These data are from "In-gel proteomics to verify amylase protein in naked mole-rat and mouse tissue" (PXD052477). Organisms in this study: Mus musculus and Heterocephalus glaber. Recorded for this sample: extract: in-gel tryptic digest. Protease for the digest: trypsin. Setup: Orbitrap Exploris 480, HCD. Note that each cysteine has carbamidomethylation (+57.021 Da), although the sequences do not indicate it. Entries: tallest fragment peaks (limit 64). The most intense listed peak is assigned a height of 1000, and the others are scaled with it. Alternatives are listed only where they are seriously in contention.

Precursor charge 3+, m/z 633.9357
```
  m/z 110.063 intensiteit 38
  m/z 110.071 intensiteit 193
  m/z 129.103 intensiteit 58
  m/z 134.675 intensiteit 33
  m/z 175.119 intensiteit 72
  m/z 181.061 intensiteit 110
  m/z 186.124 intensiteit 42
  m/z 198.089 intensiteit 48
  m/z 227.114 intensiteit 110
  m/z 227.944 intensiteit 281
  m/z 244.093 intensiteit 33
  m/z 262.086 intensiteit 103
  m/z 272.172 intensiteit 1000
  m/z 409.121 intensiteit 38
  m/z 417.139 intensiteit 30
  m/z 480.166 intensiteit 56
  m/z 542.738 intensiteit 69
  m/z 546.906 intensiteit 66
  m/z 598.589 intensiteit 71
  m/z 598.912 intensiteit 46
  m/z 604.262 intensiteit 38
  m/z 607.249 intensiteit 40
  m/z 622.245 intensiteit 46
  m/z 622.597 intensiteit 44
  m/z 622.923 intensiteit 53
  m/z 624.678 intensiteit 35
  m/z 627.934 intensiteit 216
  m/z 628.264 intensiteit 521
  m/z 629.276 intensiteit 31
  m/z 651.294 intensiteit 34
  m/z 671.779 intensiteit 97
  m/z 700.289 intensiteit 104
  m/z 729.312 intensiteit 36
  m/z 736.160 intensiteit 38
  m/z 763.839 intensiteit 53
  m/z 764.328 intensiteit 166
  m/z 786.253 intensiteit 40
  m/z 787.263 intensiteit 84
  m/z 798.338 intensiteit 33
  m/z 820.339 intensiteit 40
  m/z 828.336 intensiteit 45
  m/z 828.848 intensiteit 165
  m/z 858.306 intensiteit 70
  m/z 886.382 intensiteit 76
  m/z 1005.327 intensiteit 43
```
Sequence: QDEGKEEEREADQEHA
Confidence: 0.99
Other candidates: nothing close
Formula: C74H114N24O35
Calculated mass: 1898.7878 Da
Backbone bonds with an ion: 8 of 15
Order taken from the database: G4-K5, E8-A11, D12-E14, H15-A16
Assigned peaks:
```
  m/z 110.063 intensiteit 38 <unassigned>
  m/z 110.071 intensiteit 193 <imm(H)>
  m/z 129.103 intensiteit 58 <unassigned>
  m/z 134.675 intensiteit 33 <unassigned>
  m/z 175.119 intensiteit 72 <unassigned>
  m/z 181.061 intensiteit 110 <unassigned>
  m/z 186.124 intensiteit 42 <int(GK)>
  m/z 198.089 intensiteit 48 <unassigned>
  m/z 227.114 intensiteit 110 <y2>
  m/z 227.944 intensiteit 281 <unassigned>
  m/z 244.093 intensiteit 33 <b2>
  m/z 262.086 intensiteit 103 <unassigned>
  m/z 272.172 intensiteit 1000 <unassigned>
  m/z 409.121 intensiteit 38 <unassigned>
  m/z 417.139 intensiteit 30 <unassigned>
  m/z 480.166 intensiteit 56 <unassigned>
  m/z 542.738 intensiteit 69 <y9 2+>
  m/z 546.906 intensiteit 66 <unassigned>
  m/z 598.589 intensiteit 71 <unassigned>
  m/z 598.912 intensiteit 46 <unassigned>
  m/z 604.262 intensiteit 38 <unassigned>
  m/z 607.249 intensiteit 40 <y10 2+>
  m/z 622.245 intensiteit 46 <unassigned>
  m/z 622.597 intensiteit 44 <unassigned>
  m/z 622.923 intensiteit 53 <unassigned>
  m/z 624.678 intensiteit 35 <unassigned>
  m/z 627.934 intensiteit 216 <precursor-H2O 3+>
  m/z 628.264 intensiteit 521 <precursor-NH3 3+>
  m/z 629.276 intensiteit 31 <unassigned>
  m/z 651.294 intensiteit 34 <b11 2+>
  m/z 671.779 intensiteit 97 <y11 2+>
  m/z 700.289 intensiteit 104 <b12-NH3 2+>
  m/z 729.312 intensiteit 36 <unassigned>
  m/z 736.160 intensiteit 38 <unassigned>
  m/z 763.839 intensiteit 53 <unassigned>
  m/z 764.328 intensiteit 166 <y13 2+>
  m/z 786.253 intensiteit 40 <unassigned>
  m/z 787.263 intensiteit 84 <unassigned>
  m/z 798.338 intensiteit 33 <b7-H2O>
  m/z 820.339 intensiteit 40 <y14-NH3 2+>
  m/z 828.336 intensiteit 45 <b14-H2O 2+>
  m/z 828.848 intensiteit 165 <y14 2+>
  m/z 858.306 intensiteit 70 <unassigned>
  m/z 886.382 intensiteit 76 <y15 2+>
  m/z 1005.327 intensiteit 43 <unassigned>
```